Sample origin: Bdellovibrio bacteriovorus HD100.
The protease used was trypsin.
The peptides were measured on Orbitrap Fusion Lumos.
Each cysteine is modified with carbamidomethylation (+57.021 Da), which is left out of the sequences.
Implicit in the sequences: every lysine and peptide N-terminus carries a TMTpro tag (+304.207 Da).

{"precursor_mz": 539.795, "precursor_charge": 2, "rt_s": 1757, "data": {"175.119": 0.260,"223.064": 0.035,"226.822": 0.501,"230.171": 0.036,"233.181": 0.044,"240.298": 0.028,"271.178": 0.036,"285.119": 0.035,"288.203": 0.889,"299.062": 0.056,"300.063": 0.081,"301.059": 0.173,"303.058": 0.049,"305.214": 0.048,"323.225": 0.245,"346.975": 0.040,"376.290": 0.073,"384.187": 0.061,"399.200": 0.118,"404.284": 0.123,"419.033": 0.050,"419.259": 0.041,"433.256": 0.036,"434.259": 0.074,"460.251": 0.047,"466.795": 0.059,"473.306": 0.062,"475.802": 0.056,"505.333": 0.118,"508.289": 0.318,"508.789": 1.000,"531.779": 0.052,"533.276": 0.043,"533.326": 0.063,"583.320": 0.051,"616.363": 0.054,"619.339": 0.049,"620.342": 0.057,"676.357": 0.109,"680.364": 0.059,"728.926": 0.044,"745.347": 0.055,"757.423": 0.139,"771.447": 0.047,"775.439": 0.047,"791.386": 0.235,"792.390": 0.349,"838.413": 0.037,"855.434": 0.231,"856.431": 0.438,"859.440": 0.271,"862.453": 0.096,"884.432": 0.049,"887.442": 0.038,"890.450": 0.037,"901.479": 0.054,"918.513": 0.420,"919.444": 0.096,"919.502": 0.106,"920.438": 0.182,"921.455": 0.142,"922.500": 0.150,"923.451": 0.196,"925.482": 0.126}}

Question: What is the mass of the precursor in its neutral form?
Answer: 1077.575 Da, from (m/z − 1.00728) × 2.

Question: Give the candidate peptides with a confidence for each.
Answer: NAEGDIR 95%

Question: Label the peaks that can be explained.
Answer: 175.119 [y(1)], 271.178 [y(2)-17], 288.203 [y(2)], 305.214 [whole tag], 419.259 [b(1)], 460.251 [y(4)], 619.339 [b(3)], 676.357 [b(4)], 791.386 [b(5)], 887.442 [b(6)-17]

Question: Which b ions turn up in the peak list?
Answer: b1, b3, b4 and b5.

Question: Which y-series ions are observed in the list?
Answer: y1, y2 and y4.